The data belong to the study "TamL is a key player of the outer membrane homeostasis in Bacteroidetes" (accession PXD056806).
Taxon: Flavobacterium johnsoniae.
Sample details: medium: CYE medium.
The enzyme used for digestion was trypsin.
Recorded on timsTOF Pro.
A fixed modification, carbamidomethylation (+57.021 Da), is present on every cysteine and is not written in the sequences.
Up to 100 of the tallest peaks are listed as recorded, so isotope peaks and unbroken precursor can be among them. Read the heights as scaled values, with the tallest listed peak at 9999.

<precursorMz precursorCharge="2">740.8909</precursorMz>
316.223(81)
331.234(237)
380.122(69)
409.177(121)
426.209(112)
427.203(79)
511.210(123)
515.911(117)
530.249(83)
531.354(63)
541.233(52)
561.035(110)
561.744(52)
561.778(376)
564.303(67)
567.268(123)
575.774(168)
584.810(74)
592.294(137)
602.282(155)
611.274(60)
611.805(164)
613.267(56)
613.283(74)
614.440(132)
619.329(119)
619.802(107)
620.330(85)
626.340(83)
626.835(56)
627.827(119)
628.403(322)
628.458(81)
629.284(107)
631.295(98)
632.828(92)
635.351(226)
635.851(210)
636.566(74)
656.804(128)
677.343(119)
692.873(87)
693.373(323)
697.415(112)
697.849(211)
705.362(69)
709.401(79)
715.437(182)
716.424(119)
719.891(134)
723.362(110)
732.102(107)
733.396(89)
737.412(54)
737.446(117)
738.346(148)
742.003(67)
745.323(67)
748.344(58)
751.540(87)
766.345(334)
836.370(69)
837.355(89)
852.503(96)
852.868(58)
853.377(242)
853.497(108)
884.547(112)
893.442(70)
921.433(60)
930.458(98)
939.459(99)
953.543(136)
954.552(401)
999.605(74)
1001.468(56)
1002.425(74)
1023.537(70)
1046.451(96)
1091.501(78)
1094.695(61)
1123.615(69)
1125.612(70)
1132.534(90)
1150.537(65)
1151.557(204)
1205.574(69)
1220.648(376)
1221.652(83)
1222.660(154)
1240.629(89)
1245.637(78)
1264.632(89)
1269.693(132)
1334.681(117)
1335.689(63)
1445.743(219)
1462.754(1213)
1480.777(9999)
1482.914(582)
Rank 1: PNTNTTHSPSILAK 90%
Modifications: none | Calculated monoisotopic mass: 1479.7682 Da | Precursor mass error: -0.6 ppm | Bonds covered: 9 of 13 | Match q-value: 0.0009 | Cleavage: one end was not made by the enzyme | Order not fixed by the main ion series: P1-N2, N4-T5, S10-I11, L12-A13
Interpreted peaks: y3 331.234 | y5 531.354 | y6 628.403 | y7 715.437 | y8 852.503 | y9 953.543 | y11^2 584.810 | y12 1269.693 | y12^2 635.351 | b6 629.284 | b7 766.345 | b8 853.377 | b11 1150.537 | b11^2 575.774 | b13 1334.681 | y7-H2O 697.415 | y12-H2O^2 626.340 | b4-H2O 409.177 | b5-NH3 511.210 | b6-H2O 611.274 | b7-H2O 748.344 | b11-H2O 1132.534 | b11-NH3^2 567.268 | b12-H2O 1245.637 | prec 1480.777 | y12^2 iso1 635.851 | b13 iso1 1335.689